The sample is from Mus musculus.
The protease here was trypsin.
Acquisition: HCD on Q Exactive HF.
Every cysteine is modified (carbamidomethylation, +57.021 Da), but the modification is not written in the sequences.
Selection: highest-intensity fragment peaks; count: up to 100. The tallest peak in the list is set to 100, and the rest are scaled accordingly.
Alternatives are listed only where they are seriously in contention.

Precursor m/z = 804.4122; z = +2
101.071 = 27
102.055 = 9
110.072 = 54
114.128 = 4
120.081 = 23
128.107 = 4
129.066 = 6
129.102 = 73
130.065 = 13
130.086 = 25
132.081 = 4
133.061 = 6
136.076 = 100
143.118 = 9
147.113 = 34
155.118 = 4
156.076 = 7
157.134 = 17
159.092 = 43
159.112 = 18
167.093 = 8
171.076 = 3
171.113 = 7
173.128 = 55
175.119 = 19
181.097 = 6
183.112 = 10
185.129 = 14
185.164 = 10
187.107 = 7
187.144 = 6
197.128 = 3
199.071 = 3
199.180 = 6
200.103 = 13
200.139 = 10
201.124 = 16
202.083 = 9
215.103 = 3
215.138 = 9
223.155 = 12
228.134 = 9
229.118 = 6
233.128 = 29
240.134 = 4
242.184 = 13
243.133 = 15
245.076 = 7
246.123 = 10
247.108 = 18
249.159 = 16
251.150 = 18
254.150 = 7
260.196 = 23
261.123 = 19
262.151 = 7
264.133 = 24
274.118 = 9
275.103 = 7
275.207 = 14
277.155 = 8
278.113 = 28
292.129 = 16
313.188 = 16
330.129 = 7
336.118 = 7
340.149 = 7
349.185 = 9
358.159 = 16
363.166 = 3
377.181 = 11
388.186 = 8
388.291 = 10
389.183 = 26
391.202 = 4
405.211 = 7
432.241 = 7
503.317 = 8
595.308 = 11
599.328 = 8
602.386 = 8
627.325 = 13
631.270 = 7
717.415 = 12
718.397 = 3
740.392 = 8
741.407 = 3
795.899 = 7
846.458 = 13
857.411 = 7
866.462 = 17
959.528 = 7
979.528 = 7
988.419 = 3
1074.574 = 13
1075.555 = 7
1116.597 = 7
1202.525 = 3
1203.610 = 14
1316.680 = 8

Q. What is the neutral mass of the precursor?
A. Taking the proton mass 1.00728 off the m/z and then multiplying by 2 gives 1606.810 Da.

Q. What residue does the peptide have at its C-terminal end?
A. K = lysine.

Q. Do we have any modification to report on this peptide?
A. None to report.

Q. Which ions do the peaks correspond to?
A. 136.076 immonium Y, 129.102 y1-H2O+, 147.113 y1+, 101.071 a1+, 130.086 y1-NH3+, 264.133 a2+, 358.159 internal-LED, 292.129 b2+, 275.207 y2+, 1203.610 y10+, 846.458 y7+, 1074.574 y9+, 717.415 y6+, 388.291 y3+, 274.118 b2-H2O+, 102.055 immonium E, 1316.680 y11+, 503.317 y4+, 740.392 y12++, 388.186 b3-NH3+, 602.386 y5+, 275.103 b2-NH3+, 795.899 parent-NH3++, 405.211 b3+, 631.270 b5-H2O+, 959.528 y8+, 340.149 internal-LED-H2O, 330.129 internal-DVD, 988.419 b8-H2O+, 1202.525 b10-H2O+

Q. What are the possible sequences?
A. QYLEDLEDVDLKK (prob. 99%)

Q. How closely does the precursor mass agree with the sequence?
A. Calculated m/z: 804.4118; error: +0.5 ppm.